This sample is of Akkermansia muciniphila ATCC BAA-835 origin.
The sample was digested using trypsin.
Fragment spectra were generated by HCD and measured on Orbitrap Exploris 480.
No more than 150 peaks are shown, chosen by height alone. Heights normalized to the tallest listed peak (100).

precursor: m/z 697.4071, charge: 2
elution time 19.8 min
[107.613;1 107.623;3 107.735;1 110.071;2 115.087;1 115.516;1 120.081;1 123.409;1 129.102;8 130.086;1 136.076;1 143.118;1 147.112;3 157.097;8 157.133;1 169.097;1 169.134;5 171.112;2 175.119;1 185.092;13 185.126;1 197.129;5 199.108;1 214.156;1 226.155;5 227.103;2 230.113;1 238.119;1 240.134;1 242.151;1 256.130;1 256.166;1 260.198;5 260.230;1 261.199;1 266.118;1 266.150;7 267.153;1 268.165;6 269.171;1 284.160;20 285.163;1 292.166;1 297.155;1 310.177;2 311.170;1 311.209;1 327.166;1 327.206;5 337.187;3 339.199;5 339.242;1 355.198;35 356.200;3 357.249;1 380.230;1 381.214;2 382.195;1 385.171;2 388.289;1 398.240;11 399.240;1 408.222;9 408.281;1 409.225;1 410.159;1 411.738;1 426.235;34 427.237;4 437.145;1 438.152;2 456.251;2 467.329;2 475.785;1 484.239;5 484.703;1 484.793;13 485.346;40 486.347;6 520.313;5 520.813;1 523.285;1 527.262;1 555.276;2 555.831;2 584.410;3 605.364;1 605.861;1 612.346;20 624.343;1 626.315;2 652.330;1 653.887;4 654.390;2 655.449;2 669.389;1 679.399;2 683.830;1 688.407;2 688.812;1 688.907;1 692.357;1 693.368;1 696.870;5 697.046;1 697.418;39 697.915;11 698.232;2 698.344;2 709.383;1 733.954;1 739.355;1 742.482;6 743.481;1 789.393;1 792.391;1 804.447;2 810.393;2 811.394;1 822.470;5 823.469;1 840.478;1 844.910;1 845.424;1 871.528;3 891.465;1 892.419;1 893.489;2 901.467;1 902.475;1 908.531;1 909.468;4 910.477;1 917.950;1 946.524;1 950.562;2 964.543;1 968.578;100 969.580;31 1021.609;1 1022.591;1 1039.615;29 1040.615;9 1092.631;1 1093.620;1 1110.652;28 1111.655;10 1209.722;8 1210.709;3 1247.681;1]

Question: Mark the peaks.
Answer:
147.112  y1
260.198  y2
388.289  y3
485.346  y4
584.410  y5
655.449  y6
742.482  y7
871.528  y8
968.578  y9
484.793  y9 2+
1039.615  y10
520.313  y10 2+
1110.652  y11
555.831  y11 2+
1209.722  y12
605.364  y12 2+
653.887  y13 2+
185.092  b2
284.160  b3
355.198  b4
426.235  b5
523.285  b6
652.330  b7
739.355  b8
810.393  b9
909.468  b10
129.102  y1-H2O
130.086  y1-NH3
950.562  y9-H2O
475.785  y9-H2O 2+
1021.609  y10-H2O
1022.591  y10-NH3
1093.620  y11-NH3
266.150  b3-H2O
337.187  b4-H2O
408.222  b5-H2O
792.391  b9-H2O
891.465  b10-H2O
157.097  a2
256.166  a3
327.206  a4
398.240  a5
688.407  prec-H2O 2+
143.118  internal-VA-CO
169.097  internal-AP
169.134  internal-PV-CO
171.112  internal-VA
197.129  internal-PV
199.108  internal-PE-CO
226.155  internal-PK
227.103  internal-PE
240.134  internal-AAP
242.151  internal-VAA
268.165  internal-PVA
339.242  internal-PKL
385.171  internal-APES
484.239  internal-PESAV
261.199  y2 13C
267.153  b3-H2O 13C
269.171  internal-PVA 13C
285.163  b3 13C
356.200  b4 13C
399.240  a5 13C
409.225  b5-H2O 13C
427.237  b5 13C
486.347  y4 13C
520.813  y10 2+ 13C
605.861  y12 2+ 13C
654.390  y13 2+ 13C
688.907  prec-H2O 2+ 13C
743.481  y7 13C
811.394  b9 13C
910.477  b10 13C
969.580  y9 13C
1040.615  y10 13C
1111.655  y11 13C

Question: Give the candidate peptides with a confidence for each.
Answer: SPVAAPESAVPKLK
Est. probability: 0.99

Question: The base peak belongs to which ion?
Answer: m/z 968.578, ion y9, the last 9 residues (PESAVPKLK), charge 1+.

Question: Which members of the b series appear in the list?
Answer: b2, b3, b4, b5, b6, b7, b8, b9 and b10.